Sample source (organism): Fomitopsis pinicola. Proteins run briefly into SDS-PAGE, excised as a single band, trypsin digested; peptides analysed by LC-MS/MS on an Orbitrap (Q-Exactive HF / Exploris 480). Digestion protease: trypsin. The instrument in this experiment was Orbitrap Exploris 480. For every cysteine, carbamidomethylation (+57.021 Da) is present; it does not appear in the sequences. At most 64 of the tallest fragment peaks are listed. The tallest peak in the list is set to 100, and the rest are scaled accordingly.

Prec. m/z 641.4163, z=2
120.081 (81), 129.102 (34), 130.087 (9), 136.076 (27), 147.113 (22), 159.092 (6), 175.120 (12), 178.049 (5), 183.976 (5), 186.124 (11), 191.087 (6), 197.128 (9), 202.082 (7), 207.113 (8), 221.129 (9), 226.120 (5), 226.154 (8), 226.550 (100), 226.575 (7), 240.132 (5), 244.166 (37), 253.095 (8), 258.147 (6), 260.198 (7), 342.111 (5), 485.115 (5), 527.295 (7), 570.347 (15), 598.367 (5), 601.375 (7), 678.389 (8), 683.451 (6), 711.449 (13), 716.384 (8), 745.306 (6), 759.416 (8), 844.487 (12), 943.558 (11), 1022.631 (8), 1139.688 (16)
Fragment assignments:
* 129.102 = y1-H2O
* 130.087 = y1-NH3
* 147.113 = y1
* 260.198 = y2
* 598.367 = b5
* 683.451 = a6
* 711.449 = b6
* 1022.631 = b9
ID: RISIQIPTIIK (confidence 0.90)
Molecular formula: C59H108N16O15
Calculated monoisotopic mass: 1280.8180 Da
Mass error: +0.0 ppm
Explained intensity: 18%
Backbone bonds with an ion: 4 of 10
Protein match: NAD-binding protein (FOMPIDRAFT_156769, S8FB58)
Residues: 190-200
Residues the ladder does not order: R1-Q5, P7-I9